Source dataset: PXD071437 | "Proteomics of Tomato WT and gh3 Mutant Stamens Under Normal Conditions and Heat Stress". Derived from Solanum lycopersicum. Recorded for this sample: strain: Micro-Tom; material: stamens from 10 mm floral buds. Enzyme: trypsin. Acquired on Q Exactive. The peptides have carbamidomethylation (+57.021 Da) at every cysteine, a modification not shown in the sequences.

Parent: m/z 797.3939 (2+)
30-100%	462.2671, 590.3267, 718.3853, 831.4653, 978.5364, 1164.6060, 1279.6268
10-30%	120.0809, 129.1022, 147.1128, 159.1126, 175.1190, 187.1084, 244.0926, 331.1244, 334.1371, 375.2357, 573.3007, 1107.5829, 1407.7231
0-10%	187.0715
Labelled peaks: 175.12 -> y1, 375.24 -> y3, 462.27 -> y4, 590.33 -> y5, 718.39 -> y6, 831.47 -> y7, 978.54 -> y8, 1107.58 -> y9, 1164.61 -> y10, 1279.63 -> y11, 187.11 -> b2, 573.30 -> y5-NH3, 159.11 -> a2, 187.07 -> int(GE), 244.09 -> int(QD), 331.12 -> int(SQD), 120.08 -> imm F
Peptide call: VSQDGEFLQQSLSR - secure
Modified residues: none; Monoisotopic mass: 1592.7794 Da; Precursor mass error: -3.9 ppm; Matched intensity: 93%; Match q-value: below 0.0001; Neutral mass: 1592.773 Da; Residues the ladder does not order: V1-S2, L12-S13